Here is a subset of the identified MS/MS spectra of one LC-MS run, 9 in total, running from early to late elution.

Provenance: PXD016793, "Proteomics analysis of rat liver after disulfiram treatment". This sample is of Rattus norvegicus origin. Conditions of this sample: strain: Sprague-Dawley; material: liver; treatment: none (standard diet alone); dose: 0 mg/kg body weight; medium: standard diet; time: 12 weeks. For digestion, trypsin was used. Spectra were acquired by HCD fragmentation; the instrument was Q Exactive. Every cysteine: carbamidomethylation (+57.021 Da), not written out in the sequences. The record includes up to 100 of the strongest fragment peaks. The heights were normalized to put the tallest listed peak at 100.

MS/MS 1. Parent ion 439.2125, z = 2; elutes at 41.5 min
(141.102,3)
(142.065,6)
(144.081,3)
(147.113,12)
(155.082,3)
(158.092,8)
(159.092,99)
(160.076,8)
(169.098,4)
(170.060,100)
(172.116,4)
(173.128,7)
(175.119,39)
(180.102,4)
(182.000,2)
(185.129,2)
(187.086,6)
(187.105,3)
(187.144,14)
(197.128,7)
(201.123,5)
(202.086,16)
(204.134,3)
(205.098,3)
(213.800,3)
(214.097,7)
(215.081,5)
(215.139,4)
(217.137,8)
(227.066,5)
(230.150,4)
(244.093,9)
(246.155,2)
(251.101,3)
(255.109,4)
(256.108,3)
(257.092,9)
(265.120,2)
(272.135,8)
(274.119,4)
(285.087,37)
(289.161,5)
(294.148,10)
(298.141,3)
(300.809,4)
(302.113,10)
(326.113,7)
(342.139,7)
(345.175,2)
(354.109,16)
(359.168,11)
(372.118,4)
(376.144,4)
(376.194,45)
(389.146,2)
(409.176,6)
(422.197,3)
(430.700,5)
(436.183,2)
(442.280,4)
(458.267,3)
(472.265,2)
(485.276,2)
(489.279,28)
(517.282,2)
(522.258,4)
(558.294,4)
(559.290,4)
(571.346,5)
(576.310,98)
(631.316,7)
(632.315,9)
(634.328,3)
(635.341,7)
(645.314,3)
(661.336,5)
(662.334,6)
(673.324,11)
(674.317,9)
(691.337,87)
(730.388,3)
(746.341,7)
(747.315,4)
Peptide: WDSISNR
Confidence: secure, 99%
Modifications: none; Chemical formula: C37H56N12O13; Intensity explained: 52%; Organism: Rattus norvegicus; Precursor neutral mass: 876.410 Da
Ions assigned: 158.092: y1-NH3, 159.092: immonium W, 173.128: int(SI-CO), 175.119: y1, 201.123: int(SI), 272.135: y2-NH3, 274.119: a2, 289.161: y2, 302.113: b2, 359.168: y3-NH3, 376.194: y3, 389.146: b3, 430.700: precursor-NH3++, 489.279: y4, 558.294: y5-H2O, 559.290: y5-NH3, 576.310: y5, 673.324: y6-H2O, 674.317: y6-NH3, 691.337: y6

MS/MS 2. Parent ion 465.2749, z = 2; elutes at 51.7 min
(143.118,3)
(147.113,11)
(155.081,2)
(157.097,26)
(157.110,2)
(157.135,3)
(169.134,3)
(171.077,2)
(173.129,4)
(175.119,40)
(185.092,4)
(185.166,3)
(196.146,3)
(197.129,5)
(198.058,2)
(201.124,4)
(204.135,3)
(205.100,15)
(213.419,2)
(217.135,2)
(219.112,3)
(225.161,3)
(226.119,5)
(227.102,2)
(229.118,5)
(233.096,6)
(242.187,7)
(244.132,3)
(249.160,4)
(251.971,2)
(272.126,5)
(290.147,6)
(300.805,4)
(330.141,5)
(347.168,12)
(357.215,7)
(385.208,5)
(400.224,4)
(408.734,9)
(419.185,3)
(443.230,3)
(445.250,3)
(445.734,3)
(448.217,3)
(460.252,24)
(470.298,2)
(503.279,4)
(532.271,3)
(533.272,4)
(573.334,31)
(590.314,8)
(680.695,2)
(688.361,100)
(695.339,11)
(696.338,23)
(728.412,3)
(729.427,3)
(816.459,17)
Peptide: IKDILGDR
Confidence: secure, 99%
Modifications: none; Chemical formula: C40H72N12O13; Intensity explained: 59%; Organism: Rattus norvegicus; Precursor neutral mass: 928.535 Da
Ions assigned: 157.110: y1-H2O, 175.119: y1, 201.124: int(DI-CO), 225.161: b2-NH3, 229.118: int(DI), 242.187: b2, 244.132: int(KD), 290.147: y2, 330.141: y3-NH3, 347.168: y3, 357.215: b3, 400.224: y7-NH3++, 408.734: y7++, 443.230: y4-NH3, 460.252: y4, 470.298: b4, 573.334: y5, 688.361: y6, 816.459: y7

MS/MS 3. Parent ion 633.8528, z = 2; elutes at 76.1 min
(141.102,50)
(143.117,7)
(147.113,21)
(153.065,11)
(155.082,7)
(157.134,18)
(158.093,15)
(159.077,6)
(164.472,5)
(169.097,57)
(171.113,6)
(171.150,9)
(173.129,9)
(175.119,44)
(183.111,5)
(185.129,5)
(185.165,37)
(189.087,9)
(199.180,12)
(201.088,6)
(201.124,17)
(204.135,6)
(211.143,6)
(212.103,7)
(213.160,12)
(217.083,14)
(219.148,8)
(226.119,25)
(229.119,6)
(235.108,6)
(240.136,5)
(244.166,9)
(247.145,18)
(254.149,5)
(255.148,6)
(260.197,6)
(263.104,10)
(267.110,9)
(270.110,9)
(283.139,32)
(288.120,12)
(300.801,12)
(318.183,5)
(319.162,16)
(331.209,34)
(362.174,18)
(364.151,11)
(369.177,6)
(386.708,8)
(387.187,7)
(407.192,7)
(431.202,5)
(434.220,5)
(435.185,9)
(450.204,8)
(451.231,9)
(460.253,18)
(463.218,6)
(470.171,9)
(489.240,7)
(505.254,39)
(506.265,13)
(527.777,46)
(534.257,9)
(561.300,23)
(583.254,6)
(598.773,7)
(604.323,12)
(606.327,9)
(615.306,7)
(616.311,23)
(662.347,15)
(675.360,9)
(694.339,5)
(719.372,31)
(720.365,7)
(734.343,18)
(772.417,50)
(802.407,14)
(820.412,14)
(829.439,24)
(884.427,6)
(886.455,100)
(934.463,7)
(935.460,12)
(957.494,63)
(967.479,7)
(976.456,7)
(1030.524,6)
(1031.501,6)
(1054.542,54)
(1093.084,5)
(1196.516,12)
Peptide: VLPAGGPAVACVR
Confidence: secure, 99%
Modifications: only the fixed ones; Chemical formula: C55H95N17O15S; Intensity explained: 41%; Precursor neutral mass: 1265.691 Da
Ions assigned: 158.093: y1-NH3, 175.119: y1, 185.165: a2, 212.103: int(GGP), 213.160: b2, 226.119: int(PAG), 283.139: int(PAGG), 386.708: y7++, 434.220: y3, 451.231: int(PAGGPA), 505.254: y4, 527.777: y11++, 604.323: y5, 675.360: y6, 772.417: y7, 829.439: y8, 886.455: y9, 957.494: y10, 1054.542: y11

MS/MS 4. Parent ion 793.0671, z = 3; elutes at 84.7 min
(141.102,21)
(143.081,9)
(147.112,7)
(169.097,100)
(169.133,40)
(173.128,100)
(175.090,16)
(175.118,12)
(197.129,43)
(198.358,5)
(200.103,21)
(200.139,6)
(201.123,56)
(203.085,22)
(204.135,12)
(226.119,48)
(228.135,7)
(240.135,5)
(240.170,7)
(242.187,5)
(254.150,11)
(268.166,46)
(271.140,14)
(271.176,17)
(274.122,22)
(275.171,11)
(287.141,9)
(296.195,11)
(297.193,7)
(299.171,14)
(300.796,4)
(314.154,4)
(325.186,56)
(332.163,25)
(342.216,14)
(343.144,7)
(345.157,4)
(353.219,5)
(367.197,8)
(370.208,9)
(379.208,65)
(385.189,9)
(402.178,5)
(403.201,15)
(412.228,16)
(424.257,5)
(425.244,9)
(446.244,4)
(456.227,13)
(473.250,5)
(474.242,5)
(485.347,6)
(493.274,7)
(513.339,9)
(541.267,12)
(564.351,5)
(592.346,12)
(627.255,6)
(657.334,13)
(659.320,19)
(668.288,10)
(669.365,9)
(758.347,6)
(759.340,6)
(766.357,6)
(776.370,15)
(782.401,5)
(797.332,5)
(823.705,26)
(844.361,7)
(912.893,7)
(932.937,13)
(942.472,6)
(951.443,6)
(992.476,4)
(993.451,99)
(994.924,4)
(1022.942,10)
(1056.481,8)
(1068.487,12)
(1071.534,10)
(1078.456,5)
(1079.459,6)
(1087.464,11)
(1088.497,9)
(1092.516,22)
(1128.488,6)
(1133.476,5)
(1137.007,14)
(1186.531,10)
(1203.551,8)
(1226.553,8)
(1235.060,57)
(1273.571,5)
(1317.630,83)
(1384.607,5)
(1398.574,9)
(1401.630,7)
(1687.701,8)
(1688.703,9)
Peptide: KLSAIPVSAFCDSESKPHFEK
Confidence: probable, 90%
Modifications: only the fixed ones; Chemical formula: C106H165N27O33S; Intensity explained: 5%; Precursor neutral mass: 2376.179 Da
Ions assigned: 147.112: y1, 242.187: b2, 485.347: a5, 513.339: b5, 657.334: y5, 932.937: y16++, 1068.487: y19++, 1186.531: y10-NH3, 1203.551: y10
Probable second peptide in the scan: SIMAAAGVPVVEGYHGNDQSDECLKEHAGK [z=4] - 201.123: b2, 204.135: y2, 275.171: y3, 332.163: b3, 403.201: b4, 412.228: y4, 669.365: y6, 1401.630: y12

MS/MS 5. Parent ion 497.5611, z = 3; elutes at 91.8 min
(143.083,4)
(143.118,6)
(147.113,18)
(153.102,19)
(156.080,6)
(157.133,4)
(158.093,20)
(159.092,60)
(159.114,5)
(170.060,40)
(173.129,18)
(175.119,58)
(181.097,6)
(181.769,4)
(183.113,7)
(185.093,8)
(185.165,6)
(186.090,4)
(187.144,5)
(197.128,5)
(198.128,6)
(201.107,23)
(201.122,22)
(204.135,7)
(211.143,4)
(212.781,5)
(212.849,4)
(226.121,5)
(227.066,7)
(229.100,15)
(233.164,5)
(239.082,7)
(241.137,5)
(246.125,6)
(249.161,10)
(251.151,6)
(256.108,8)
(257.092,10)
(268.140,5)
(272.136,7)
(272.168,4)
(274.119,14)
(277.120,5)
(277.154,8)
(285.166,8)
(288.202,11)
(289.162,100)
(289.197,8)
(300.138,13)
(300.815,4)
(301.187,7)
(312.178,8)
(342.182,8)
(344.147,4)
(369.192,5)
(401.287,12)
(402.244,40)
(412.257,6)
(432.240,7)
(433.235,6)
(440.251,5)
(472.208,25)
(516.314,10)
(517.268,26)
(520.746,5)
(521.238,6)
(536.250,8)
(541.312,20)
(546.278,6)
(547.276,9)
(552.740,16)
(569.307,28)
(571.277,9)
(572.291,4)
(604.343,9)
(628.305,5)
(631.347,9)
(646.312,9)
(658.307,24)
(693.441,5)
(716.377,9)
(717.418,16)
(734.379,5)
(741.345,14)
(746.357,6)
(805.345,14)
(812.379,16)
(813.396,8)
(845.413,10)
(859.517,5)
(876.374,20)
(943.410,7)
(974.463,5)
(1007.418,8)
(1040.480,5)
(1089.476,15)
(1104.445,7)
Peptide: WSLPMAM(ox)SVCHR
Confidence: secure, 99%
Modifications: oxidation on M7; Chemical formula: C63H99N19O17S3; Intensity explained: 30%; Organism: Rattus norvegicus; Precursor neutral mass: 1489.661 Da
Ions assigned: 158.093: y1-NH3, 159.092: immonium W, 175.119: y1, 246.125: a2, 256.108: b2-H2O, 274.119: b2, 300.138: int(PMA), 312.178: y2, 342.182: int(LPM), 369.192: b3-H2O, 472.208: y3, 552.740: y9++, 571.277: y4, 658.307: y5, 741.345: y6-CH4SO, 805.345: y6, 812.379: y7-CH4SO, 876.374: y7, 1007.418: y8, 1040.480: y9-CH4SO

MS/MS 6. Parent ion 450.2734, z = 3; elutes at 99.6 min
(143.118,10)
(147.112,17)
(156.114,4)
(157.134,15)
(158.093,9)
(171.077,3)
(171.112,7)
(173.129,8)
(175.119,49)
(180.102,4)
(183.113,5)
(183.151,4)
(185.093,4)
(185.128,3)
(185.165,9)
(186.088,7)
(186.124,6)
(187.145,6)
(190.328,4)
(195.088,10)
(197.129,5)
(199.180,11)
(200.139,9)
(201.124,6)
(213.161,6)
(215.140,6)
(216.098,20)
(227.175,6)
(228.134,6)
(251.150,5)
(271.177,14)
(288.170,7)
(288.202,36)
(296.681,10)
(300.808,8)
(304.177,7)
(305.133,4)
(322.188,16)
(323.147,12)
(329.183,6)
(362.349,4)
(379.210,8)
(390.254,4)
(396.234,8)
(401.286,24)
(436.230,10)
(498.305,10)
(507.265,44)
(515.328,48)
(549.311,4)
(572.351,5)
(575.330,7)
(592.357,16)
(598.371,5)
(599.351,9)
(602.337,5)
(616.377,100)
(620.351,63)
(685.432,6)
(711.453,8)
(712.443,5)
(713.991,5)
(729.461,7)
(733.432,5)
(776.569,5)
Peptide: ALHGQLLTNILR
Confidence: secure, 99%
Modifications: none; Chemical formula: C60H105N19O16; Intensity explained: 78%; Precursor neutral mass: 1347.798 Da
Ions assigned: 157.134: a2, 158.093: y1-NH3, 175.119: y1, 185.128: b2, 186.088: int(GQ), 187.145: int(LT-CO), 195.088: int(HG), 197.129: int(LT-H2O), 199.180: int(LL-CO), 200.139: int(NI-CO), 215.140: int(LT), 216.098: int(TN), 227.175: int(LL), 228.134: int(NI), 251.150: int(LH), 271.177: y2-NH3, 288.202: y2, 304.177: b3-H2O, 322.188: b3, 323.147: int(HGQ), 329.183: int(LTN), 379.210: b4, 401.286: y3, 436.230: int(LHGQ), 498.305: y4-NH3, 507.265: b5, 515.328: y4, 592.357: a6, 598.371: y5-H2O, 599.351: y5-NH3, 602.337: b6-H2O, 616.377: y5, 620.351: b6, 711.453: y6-H2O, 712.443: y6-NH3, 729.461: y6, 733.432: b7

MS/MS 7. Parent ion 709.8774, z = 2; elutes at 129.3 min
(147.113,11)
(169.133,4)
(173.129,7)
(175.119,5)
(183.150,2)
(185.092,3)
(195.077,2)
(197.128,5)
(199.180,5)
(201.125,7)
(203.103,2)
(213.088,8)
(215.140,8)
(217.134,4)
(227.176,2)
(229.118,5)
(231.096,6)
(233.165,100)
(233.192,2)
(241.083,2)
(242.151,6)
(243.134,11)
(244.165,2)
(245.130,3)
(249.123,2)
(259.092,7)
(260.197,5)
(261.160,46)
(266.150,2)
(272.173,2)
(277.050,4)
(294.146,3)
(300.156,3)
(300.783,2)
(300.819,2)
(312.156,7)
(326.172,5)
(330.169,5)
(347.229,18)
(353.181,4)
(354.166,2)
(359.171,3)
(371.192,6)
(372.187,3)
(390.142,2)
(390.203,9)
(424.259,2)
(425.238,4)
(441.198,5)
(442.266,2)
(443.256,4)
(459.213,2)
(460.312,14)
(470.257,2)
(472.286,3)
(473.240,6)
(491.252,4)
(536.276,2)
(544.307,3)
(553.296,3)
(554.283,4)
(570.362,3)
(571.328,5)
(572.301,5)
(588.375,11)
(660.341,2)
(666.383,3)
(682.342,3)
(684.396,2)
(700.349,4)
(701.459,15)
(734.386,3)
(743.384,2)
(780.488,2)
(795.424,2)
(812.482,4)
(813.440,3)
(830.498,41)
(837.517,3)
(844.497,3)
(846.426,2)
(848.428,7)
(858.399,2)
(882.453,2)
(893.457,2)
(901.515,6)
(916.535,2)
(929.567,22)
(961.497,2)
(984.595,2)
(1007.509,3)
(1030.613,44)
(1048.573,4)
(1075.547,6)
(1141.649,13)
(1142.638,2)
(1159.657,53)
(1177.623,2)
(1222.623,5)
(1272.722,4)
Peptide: VPFNINFDSLPR
Confidence: probable, 90%
Modifications: none; Chemical formula: C66H99N17O18; Intensity explained: 6%; Precursor neutral mass: 1417.740 Da
Ions assigned: 169.133: a2, 175.119: y1, 197.128: b2, 272.173: y2, 472.286: y4, 571.328: b5, 660.341: y11++, 734.386: y6, 848.428: y7, 1075.547: y9, 1222.623: y10

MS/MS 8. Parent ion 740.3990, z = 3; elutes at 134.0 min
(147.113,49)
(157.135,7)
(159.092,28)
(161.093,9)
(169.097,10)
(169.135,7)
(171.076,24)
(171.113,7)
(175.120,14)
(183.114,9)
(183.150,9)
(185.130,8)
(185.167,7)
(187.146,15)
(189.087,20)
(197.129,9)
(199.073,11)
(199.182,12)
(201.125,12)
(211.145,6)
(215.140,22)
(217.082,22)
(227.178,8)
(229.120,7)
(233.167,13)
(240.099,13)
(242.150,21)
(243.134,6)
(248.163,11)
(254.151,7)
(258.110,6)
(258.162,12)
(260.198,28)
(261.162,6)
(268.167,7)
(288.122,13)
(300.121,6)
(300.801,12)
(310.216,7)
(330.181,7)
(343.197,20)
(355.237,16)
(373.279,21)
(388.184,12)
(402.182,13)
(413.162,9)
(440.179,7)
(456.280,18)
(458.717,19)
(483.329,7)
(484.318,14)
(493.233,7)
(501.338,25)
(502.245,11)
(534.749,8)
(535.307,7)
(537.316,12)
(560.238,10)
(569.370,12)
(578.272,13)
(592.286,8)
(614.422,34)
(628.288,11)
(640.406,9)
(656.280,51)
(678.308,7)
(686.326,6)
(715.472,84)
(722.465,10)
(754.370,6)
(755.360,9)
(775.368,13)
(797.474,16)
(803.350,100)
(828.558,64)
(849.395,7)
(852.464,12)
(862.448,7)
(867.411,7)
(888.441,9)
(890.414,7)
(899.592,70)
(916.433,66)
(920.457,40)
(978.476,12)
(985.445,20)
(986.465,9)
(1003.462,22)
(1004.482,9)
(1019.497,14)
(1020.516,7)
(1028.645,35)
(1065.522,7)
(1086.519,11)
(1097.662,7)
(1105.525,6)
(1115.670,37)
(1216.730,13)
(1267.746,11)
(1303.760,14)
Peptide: M(ox)QHSGVFLSTSEALTLQLIK
Confidence: secure, 99%
Modifications: oxidation on M1; Chemical formula: C98H163N25O31S; Intensity explained: 69%; Precursor neutral mass: 2218.175 Da
Ions assigned: 147.113: y1, 157.135: int(AL-CO), 161.093: int(ST-CO), 171.076: int(ST-H2O), 183.114: int(LS-H2O), 185.130: int(AL), 187.146: y3++, 189.087: int(ST), 197.129: int(LT-H2O), 199.073: int(SE-H2O), 199.182: int(LI-CO), 201.125: int(LS), 215.140: int(LT), 217.082: int(SE), 227.178: int(LI), 233.167: int(FL-CO), 242.150: int(LQ), 260.198: y2, 261.162: int(FL), 343.197: int(TLQ), 355.237: int(LQL), 373.279: y3, 402.182: b7++, 413.162: b3, 456.280: int(LTLQ), 458.717: b8++, 483.329: y4-H2O, 484.318: y4-NH3, 493.233: b9-H2O++, 501.338: y4, 502.245: b9++, 592.286: b6-CH4SO, 614.422: y5, 628.288: a6, 656.280: b6, 715.472: y6, 803.350: b7, 828.558: y7, 888.441: a8, 899.592: y8, 916.433: b8, 985.445: b9-H2O, 1003.462: b9, 1028.645: y9, 1086.519: b10-H2O, 1097.662: y10-H2O, 1115.670: y10, 1216.730: y11, 1303.760: y12

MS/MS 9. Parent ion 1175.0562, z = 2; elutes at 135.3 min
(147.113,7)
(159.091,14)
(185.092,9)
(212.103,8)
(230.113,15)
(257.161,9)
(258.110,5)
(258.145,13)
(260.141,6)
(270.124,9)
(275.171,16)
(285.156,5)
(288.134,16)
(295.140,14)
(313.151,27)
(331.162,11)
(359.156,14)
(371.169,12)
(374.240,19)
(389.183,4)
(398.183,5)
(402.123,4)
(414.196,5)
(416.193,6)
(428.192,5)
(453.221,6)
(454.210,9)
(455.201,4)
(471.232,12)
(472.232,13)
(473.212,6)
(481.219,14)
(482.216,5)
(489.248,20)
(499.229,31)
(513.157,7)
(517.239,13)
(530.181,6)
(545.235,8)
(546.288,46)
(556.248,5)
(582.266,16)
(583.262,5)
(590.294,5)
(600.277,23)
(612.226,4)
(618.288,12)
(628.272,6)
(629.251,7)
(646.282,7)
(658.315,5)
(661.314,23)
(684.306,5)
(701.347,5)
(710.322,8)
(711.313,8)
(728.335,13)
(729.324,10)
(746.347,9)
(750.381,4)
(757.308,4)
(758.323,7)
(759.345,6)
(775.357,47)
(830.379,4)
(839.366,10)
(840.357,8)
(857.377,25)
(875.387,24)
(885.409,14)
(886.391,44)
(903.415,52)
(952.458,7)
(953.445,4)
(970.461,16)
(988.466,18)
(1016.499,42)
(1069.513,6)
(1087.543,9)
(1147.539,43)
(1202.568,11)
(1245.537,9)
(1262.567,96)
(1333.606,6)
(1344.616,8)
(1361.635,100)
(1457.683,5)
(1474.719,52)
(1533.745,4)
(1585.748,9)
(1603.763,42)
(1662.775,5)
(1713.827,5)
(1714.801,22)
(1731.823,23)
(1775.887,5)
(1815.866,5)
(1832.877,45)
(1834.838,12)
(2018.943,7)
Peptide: AGTTWTQEIVDMIQNDGDVQK
Confidence: secure, 99%
Modifications: none; Chemical formula: C99H157N27O37S; Intensity explained: 80%; Precursor neutral mass: 2348.098 Da
Ions assigned: 147.113: y1, 159.091: immonium W, 212.103: b3-H2O, 230.113: b3, 257.161: y2-H2O, 258.110: int(QE), 258.145: y2-NH3, 260.141: int(TW-CO), 270.124: int(TW-H2O), 275.171: y2, 288.134: int(TW), 313.151: b4-H2O, 331.162: b4, 359.156: int(TQE), 371.169: int(TTW-H2O), 374.240: y3, 389.183: int(TTW), 398.183: int(WTQ-H2O), 402.123: int(NDGD), 416.193: int(WTQ), 489.248: a5, 499.229: b5-H2O, 517.239: b5, 545.235: int(WTQE), 546.288: y5, 590.294: a6, 600.277: b6-H2O, 618.288: b6, 661.314: y6, 728.335: b7-H2O, 729.324: b7-NH3, 746.347: b7, 758.323: y7-NH3, 775.357: y7, 857.377: b8-H2O, 875.387: b8, 885.409: y8-H2O, 886.391: y8-NH3, 903.415: y8, 970.461: b9-H2O, 988.466: b9, 1016.499: y9, 1087.543: b10, 1147.539: y10, 1202.568: b11, 1245.537: y11-NH3, 1262.567: y11, 1333.606: b12, 1344.616: y12-NH3, 1361.635: y12, 1457.683: y13-NH3, 1474.719: y13, 1585.748: y14-H2O, 1603.763: y14, 1714.801: y15-NH3, 1731.823: y15, 1832.877: y16, 2018.943: y17